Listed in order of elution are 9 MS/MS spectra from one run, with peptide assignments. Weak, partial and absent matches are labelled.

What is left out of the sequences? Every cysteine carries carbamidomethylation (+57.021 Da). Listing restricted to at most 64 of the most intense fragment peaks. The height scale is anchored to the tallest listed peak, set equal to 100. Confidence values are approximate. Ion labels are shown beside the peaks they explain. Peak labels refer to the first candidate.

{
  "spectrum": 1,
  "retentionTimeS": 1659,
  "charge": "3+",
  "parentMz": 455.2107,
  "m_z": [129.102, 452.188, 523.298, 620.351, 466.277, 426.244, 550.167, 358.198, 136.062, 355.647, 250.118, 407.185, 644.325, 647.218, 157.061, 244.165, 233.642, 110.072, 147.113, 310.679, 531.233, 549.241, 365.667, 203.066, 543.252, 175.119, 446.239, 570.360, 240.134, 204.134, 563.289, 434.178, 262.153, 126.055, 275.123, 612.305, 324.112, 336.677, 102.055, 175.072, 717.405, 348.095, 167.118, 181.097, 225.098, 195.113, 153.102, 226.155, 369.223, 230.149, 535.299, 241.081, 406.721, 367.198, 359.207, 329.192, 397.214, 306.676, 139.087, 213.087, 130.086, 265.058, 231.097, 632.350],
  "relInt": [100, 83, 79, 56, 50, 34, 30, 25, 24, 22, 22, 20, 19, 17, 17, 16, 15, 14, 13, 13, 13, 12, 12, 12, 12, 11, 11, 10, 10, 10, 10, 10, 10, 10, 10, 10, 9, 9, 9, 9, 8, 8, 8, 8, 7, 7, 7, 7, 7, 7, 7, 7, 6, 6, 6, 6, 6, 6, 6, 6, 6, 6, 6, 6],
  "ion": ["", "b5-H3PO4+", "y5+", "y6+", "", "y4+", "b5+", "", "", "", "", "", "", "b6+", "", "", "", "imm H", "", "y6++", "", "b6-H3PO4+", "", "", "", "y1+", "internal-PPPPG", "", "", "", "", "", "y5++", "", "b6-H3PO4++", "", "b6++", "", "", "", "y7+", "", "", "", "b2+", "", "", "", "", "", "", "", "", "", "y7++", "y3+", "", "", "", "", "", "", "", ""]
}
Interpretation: HSSS[Phospho]APPPPPPGR, 55%; alternatively HSS[Phospho]SAPPPPPPGR, 40%; alternatively HS[Phospho]SSAPPPPPPGR, 5%
Neutral mass: 1362.610 Da

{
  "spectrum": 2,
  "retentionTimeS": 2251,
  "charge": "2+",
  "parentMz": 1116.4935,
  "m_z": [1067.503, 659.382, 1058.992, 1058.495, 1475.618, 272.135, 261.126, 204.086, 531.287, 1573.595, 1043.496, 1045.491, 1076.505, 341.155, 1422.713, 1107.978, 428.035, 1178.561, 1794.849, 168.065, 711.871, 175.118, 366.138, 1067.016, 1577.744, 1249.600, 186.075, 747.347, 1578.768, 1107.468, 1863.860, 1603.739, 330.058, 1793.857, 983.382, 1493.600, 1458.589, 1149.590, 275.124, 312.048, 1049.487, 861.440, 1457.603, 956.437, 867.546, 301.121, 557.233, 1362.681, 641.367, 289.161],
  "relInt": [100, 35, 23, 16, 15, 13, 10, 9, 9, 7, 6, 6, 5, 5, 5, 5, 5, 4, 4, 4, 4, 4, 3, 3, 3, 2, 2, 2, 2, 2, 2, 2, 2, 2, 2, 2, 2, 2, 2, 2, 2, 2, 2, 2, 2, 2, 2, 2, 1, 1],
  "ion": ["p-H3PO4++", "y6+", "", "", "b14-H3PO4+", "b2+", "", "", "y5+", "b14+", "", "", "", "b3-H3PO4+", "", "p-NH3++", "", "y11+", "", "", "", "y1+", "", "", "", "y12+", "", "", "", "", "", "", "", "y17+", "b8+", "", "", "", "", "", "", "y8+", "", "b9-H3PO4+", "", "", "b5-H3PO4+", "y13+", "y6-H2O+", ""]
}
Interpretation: RDS[Phospho]SESQLASTESDKPTTGR, 90%; alternatively RDSS[Phospho]ESQLASTESDKPTTGR, 5%
Modified residues: phosphorylation on S3
Intensity explained: 60%
Bond coverage: 9 of 19
Neutral mass: 2230.972 Da
Stretches of unproven order: R1-D2, S4-Q7, S10-E12, S13-D14, P16-G19

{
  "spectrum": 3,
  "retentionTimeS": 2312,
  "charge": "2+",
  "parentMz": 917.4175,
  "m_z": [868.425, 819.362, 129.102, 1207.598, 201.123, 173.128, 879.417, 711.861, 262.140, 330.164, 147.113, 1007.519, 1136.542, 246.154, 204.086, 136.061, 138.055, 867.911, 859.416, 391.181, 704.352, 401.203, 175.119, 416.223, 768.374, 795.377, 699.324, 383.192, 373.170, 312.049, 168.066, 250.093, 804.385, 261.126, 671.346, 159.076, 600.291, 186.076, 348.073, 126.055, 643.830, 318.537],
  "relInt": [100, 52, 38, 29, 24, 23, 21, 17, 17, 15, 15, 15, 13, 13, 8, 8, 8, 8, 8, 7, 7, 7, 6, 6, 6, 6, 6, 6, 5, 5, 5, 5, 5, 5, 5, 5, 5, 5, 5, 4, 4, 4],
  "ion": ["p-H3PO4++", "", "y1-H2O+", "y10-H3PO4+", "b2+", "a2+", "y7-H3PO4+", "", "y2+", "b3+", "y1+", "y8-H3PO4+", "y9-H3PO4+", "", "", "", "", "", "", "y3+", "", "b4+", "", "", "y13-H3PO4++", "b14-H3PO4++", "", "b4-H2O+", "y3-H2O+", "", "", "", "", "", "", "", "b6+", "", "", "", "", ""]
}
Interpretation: SLEAQAEKYS[Phospho]QKEDK, 99%
Modified residues: phosphorylation on S10
Intensity explained: 63%
Bond coverage: 7 of 14
Neutral mass: 1832.820 Da
Stretches of unproven order: S1-L2, Q5-A6, E7-K12

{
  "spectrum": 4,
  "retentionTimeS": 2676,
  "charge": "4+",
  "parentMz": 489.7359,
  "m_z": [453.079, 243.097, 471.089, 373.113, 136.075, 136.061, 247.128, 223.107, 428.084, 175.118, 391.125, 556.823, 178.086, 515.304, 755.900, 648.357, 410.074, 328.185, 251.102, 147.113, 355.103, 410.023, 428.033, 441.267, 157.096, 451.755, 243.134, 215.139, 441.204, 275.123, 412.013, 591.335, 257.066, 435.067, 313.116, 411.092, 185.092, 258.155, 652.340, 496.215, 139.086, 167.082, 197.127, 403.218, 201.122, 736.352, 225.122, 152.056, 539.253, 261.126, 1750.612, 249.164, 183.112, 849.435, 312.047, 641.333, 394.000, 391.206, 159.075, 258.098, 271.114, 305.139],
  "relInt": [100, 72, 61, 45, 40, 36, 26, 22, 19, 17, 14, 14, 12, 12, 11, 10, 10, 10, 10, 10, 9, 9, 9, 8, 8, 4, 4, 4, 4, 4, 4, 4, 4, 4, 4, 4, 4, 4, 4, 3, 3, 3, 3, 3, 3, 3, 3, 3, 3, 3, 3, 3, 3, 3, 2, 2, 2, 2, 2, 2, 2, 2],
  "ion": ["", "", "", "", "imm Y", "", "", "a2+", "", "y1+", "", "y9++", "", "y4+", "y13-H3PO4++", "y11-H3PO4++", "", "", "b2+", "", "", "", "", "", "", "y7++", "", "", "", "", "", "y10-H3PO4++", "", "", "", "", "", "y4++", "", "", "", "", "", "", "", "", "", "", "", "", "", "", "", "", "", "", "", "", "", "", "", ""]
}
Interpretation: YSPSQNS[Phospho]PIHHIPSRR, 99%
Modified residues: phosphorylation on S7
Intensity explained: 21%
Bond coverage: 5 of 15
Neutral mass: 1954.914 Da
Stretches of unproven order: Y1-S2, P3-S7, P8-I9, H10-I12, P13-R15

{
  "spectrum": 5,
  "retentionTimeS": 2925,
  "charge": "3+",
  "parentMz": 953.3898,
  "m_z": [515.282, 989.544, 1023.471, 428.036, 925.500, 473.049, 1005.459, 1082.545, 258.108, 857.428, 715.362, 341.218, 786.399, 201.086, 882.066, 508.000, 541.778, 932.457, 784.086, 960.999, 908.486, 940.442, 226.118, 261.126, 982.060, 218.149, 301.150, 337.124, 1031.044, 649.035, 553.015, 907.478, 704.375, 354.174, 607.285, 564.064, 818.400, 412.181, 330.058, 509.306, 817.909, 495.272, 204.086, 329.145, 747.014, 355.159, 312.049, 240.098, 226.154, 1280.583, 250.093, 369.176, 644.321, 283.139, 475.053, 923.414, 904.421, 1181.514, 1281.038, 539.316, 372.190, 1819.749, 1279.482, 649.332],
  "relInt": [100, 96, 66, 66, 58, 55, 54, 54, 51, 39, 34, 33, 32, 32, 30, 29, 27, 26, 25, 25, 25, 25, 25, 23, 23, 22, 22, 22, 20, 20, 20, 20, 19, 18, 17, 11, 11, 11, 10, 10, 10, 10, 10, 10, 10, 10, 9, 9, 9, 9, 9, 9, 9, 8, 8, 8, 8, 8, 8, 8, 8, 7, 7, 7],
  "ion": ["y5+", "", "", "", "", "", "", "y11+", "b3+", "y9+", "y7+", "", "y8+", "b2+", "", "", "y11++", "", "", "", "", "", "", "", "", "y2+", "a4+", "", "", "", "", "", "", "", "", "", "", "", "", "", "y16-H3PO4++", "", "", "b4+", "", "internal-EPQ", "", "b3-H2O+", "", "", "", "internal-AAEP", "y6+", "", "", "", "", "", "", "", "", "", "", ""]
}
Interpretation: AEGAATEEEGT[Phospho]PKES[Phospho]EPQAAAEPAEAK, 55%; alternatively AEGAAT[Phospho]EEEGTPKES[Phospho]EPQAAAEPAEAK, 30%; alternatively AEGAAT[Phospho]EEEGT[Phospho]PKESEPQAAAEPAEAK, 5%
Neutral mass: 2857.148 Da

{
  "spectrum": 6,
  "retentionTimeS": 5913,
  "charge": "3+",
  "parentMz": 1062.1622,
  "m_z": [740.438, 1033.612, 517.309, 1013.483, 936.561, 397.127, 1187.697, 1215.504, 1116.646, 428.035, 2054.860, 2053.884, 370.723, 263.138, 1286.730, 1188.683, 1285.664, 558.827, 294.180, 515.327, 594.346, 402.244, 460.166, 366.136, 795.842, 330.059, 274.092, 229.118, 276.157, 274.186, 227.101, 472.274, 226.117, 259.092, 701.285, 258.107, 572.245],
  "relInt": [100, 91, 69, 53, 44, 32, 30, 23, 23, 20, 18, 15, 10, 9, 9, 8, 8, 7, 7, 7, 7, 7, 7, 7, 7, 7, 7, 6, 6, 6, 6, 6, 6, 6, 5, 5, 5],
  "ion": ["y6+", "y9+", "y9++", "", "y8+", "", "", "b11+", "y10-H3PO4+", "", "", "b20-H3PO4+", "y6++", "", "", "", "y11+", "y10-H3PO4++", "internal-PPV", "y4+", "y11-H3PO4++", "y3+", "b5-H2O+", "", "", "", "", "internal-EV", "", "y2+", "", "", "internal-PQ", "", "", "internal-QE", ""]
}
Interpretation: DSSTSYTETKDPSSGQEVAT[Phospho]PPVPQLQVR, 90%
Modified residues: phosphorylation on T20
Intensity explained: 65%
Bond coverage: 8 of 28
Neutral mass: 3183.465 Da
Stretches of unproven order: D1-D11, P12-V18, A19-T20, P22-V23, P24-Q25, V28-R29

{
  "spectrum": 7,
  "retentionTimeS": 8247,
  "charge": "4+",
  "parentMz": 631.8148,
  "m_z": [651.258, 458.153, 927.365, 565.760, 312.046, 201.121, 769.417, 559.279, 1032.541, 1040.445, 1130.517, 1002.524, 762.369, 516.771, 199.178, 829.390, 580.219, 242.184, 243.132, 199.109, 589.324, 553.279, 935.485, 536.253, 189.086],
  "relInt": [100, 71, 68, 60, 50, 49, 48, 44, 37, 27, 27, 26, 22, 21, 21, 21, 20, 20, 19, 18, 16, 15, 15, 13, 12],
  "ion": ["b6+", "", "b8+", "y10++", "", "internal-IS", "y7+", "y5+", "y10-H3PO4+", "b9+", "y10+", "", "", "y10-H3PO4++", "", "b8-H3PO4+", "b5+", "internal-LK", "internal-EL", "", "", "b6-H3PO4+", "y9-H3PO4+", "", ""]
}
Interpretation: RAS[Phospho]GQAFELILKPPS[Phospho]PISEAPR, 90%
Modified residues: phosphorylation on S3 and phosphorylation on S15
Intensity explained: 70%
Bond coverage: 7 of 21
Neutral mass: 2523.230 Da
Stretches of unproven order: R1-Q5, F7-E8, I10-K12, P13-S15, P16-I17, S18-R22

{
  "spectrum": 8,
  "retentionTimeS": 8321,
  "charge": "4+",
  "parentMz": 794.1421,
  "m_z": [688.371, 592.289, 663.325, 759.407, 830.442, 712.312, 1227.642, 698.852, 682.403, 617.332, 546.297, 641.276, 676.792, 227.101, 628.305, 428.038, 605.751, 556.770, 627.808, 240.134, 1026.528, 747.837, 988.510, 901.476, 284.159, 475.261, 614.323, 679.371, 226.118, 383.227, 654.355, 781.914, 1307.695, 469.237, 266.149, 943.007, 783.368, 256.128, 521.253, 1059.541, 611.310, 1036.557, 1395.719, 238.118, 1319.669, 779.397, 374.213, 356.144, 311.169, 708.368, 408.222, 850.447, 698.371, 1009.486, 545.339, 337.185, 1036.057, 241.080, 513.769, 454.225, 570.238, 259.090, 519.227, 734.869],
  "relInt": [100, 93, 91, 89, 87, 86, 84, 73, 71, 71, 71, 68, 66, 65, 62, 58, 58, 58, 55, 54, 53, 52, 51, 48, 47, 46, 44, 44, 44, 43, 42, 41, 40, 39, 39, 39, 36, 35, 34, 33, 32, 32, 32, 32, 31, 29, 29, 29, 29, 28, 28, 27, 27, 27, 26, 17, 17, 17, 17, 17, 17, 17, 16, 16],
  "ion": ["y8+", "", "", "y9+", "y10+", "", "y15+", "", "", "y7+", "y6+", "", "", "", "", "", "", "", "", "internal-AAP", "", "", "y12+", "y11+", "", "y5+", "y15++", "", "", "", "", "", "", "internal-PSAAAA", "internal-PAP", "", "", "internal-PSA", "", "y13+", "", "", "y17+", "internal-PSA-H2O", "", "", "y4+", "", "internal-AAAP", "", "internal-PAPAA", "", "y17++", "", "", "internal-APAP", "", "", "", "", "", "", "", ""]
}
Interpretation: S[Phospho]PPGPPEPSAAAAAAAAAAAAPAPAASAAAAAATAGAR, 55%; alternatively SPPGPPEPS[Phospho]AAAAAAAAAAAAPAPAASAAAAAATAGAR, 35%
Neutral mass: 3172.539 Da

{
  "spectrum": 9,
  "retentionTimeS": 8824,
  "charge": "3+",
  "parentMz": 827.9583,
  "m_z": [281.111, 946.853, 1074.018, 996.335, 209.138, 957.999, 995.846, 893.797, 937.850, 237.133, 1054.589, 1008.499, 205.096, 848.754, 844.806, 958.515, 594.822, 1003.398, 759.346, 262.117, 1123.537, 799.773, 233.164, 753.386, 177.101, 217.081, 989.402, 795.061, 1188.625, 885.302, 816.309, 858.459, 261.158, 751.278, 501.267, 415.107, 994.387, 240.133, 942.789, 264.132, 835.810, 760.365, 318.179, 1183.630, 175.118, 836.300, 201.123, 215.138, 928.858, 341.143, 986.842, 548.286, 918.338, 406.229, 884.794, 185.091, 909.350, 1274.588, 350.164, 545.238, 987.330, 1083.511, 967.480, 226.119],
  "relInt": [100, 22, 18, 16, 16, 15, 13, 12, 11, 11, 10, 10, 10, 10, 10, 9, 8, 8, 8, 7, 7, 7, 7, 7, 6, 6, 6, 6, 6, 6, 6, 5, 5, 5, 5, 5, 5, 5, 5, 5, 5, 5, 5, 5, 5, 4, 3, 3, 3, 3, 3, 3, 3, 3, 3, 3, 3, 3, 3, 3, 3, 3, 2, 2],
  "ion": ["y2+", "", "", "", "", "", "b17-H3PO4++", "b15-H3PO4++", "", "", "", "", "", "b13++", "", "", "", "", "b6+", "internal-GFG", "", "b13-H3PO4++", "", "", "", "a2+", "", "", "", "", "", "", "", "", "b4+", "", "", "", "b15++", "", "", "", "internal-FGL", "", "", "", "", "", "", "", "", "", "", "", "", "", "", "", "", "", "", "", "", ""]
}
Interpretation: DEKKEES[Phospho]EES[Phospho]DDDMGFGLFD, 90%
Modified residues: phosphorylation on S7 and phosphorylation on S10
Intensity explained: 35%
Bond coverage: 5 of 19
Neutral mass: 2480.853 Da
Stretches of unproven order: D1-K4, S7-D13, M14-G15, F16-L18, F19-D20

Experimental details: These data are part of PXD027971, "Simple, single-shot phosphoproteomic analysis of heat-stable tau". The study covers Macaca mulatta and Rattus norvegicus. Sample details: material: dorsolateral prefrontal cortex; time: 7 years of age; age group: young; extract: heat-stable fraction, TiO2 phosphopeptide enrichment. Enzyme: trypsin. For these measurements the instrument was Q Exactive.